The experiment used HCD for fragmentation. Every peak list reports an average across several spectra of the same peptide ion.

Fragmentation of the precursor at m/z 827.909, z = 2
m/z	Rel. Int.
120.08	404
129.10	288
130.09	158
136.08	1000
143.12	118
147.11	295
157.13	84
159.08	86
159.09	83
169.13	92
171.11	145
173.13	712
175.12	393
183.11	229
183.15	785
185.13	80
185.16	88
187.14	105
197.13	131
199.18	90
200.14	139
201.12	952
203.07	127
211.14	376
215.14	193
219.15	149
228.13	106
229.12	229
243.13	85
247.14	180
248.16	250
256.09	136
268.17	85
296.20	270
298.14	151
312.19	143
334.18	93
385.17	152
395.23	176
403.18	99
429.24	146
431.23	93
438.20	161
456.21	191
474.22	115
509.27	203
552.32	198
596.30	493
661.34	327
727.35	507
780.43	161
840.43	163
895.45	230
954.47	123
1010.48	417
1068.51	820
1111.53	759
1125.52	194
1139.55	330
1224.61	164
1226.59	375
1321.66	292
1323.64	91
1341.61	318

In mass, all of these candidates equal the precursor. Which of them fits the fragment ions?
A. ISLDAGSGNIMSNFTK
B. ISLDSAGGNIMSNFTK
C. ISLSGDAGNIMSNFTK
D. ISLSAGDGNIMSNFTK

Selected: B, ISLDSAGGNIMSNFTK. b and y ion matches: 12 for A, 14 for B, 10 for C and 10 for D.

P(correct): 0.99
Fragment matches: y1 147.11; y2 248.16; y3 395.23; y4 509.27; y5 596.30; y6 727.35; y7 840.43; y8 954.47; y10 1068.51; y11 1139.55; y12 1226.59; y13 1341.61; b2 201.12; b4 429.24; y1-H2O 129.10; y1-NH3 130.09; b2-H2O 183.11; b3-H2O 296.20; a2 173.13; SA internal 159.08; NI-CO internal 200.14; DS internal 203.07; NI internal 228.13; LD internal 229.12; SLDS internal 403.18; F immonium 120.08